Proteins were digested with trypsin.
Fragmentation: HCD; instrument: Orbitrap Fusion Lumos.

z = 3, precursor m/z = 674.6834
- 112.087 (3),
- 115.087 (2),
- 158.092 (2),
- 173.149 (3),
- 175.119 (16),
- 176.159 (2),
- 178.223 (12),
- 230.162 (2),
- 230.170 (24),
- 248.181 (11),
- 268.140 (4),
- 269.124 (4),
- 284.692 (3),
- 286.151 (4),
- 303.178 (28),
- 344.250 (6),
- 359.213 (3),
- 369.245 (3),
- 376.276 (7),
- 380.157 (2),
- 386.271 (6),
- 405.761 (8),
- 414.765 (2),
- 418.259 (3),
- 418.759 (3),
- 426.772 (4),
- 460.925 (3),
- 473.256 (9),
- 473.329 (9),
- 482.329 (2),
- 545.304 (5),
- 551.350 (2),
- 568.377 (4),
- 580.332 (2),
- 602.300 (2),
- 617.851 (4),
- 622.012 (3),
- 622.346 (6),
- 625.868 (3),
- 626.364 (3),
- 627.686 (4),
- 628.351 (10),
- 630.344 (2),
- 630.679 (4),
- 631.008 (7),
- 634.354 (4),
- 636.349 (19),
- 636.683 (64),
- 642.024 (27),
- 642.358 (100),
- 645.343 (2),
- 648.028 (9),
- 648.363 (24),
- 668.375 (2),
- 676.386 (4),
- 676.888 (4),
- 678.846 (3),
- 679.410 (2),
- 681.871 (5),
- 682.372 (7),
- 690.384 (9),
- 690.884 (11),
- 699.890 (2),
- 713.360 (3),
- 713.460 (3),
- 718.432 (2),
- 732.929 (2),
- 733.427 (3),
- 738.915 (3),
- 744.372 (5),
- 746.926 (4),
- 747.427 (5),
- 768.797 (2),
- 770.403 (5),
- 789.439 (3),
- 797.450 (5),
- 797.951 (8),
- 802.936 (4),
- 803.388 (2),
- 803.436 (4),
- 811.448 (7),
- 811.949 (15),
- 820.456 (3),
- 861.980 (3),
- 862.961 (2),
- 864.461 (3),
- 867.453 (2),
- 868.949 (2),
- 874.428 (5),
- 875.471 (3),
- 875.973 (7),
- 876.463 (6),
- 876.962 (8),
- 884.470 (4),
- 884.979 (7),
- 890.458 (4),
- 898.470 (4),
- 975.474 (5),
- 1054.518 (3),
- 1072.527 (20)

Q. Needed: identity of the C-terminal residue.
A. It is arginine (R).

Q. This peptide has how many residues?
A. 14 residues in total.

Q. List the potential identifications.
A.
#1 [TMT6plex]-RLS[Phospho]QRPTAEELEQR	high, 99%

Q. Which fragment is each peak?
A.
303.18: y2
642.02: prec-H3PO4(3+)
230.17: cleaved tag
1072.53: y9
175.12: y1
690.88: b10-H3PO4(2+) M+1
690.38: b10-H3PO4(2+)
811.45: b12-H3PO4(2+)
386.27: b1
747.43: b11-H3PO4(2+) M+1
975.47: y8
874.43: y7
545.30: y4
286.15: y2-NH3
746.93: b11-H3PO4(2+)
568.38: b3-H3PO4
426.77: b5-H3PO4(2+)
626.36: b9-H3PO4(2+) M+1
625.87: b9-H3PO4(2+)
875.47: b13-H3PO4(2+)
1054.52: y9-H2O
284.69: b3-H3PO4(2+)
713.36: y12-H3PO4(2+)
112.09: imm(R-NH3)
678.85: y11(2+)
803.39: y6
158.09: y1-NH3
482.33: b2-NH3

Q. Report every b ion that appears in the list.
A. b1.

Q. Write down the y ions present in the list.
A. y1, y2, y4, y6, y7, y8, y9 and y11.

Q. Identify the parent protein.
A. Phosphatase and actin regulator 1 (Phactr1, Q2M3X8), residues 465 to 478 (shared; other genes: 1).